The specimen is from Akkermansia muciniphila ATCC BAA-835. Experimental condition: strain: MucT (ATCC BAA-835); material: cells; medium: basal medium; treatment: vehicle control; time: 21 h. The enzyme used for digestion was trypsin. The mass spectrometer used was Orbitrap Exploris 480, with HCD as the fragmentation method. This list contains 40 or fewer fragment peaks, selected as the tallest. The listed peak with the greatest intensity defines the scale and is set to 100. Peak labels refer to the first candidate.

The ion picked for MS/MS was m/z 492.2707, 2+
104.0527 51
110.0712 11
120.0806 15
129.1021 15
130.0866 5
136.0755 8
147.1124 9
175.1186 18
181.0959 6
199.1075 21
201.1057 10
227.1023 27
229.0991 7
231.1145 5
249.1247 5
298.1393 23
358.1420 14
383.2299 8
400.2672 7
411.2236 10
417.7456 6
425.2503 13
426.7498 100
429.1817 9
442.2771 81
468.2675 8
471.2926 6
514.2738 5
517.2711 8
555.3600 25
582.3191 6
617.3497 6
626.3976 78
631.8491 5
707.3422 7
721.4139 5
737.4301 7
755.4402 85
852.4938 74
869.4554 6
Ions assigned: 175.1186 -> y1 +R | 442.2771 -> y4 +PGI | 555.3600 -> y5 +L | 626.3976 -> y6 +A | 755.4402 -> y7 +E | 852.4938 -> y8 +P | 426.7498 -> y8 2+ | 229.0991 -> b2 +MP | 358.1420 -> b3 +E | 429.1817 -> b4 +A | 425.2503 -> y4-NH3 | 737.4301 -> y7-H2O | 417.7456 -> y8-H2O 2+ | 201.1057 -> a2 | 199.1075 -> int(PE-CO) | 227.1023 -> int(PE) | 298.1393 -> int(PEA) | 411.2236 -> int(PEAL) | 104.0527 -> imm. M
ID: MPEALPGIR
Conf.: high
Runners-up: none found
Theoretical neutral mass: 982.5270 Da
Error: -0.1 ppm
Intensity explained: 81%